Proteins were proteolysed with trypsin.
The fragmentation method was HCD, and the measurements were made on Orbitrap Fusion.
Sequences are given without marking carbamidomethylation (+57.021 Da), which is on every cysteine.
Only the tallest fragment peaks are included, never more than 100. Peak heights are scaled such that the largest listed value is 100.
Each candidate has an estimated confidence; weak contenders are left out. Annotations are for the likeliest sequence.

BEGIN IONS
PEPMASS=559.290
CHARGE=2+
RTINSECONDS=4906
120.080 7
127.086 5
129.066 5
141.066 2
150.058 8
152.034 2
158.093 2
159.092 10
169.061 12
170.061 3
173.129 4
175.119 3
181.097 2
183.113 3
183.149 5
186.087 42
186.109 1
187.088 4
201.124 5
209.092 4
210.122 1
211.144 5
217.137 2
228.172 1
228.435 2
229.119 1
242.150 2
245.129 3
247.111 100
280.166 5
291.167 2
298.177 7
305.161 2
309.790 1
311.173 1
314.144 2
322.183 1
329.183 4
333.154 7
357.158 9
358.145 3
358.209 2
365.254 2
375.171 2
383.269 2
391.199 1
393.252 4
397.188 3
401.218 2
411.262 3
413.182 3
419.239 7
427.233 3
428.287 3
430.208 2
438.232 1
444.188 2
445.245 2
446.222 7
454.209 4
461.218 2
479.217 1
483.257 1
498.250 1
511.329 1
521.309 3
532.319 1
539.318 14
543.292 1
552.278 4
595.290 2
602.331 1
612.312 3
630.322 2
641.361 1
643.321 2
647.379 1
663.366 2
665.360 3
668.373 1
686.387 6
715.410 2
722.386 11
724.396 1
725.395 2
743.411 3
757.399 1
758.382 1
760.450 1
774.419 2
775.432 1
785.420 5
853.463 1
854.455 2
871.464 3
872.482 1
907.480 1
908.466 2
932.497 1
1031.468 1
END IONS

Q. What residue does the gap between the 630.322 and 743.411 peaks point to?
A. With a residue mass of 113.084, leucine or isoleucine (L/I) matches the gap of 113.089.

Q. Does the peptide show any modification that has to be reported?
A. No modification to report.

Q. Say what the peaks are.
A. 150.06 is y1 +M; 247.11 is y2 +P; 375.17 is y3 +Q; 785.42 is y7; 932.50 is y8 +F; 186.09 is b2 +GQ; 333.15 is b3 +F; 430.21 is b4 +P; 543.29 is b5 +L; 630.32 is b6 +S; 743.41 is b7 +I; 871.46 is b8 +Q; 357.16 is y3-H2O; 358.15 is y3-NH3; 169.06 is b2-NH3; 413.18 is b4-NH3; 612.31 is b6-H2O; 725.40 is b7-H2O; 853.46 is b8-H2O; 158.09 is a2; 305.16 is a3; 602.33 is a6; 715.41 is a7; 173.13 is internal-LS-CO; 183.11 is internal-LS-H2O; 183.15 is internal-PL-CO; 201.12 is internal-LS; 211.14 is internal-PL; 242.15 is internal-IQ; 245.13 is internal-FP; 280.17 is internal-PLS-H2O; 298.18 is internal-PLS; 311.17 is internal-SIQ-H2O; 329.18 is internal-SIQ; 358.21 is internal-FPL; 411.26 is internal-PLSI; 445.25 is internal-FPLS; 539.32 is internal-PLSIQ; 120.08 is imm F; 187.09 is b2 isotope

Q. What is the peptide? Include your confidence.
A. GQFPLSIQPM - 99%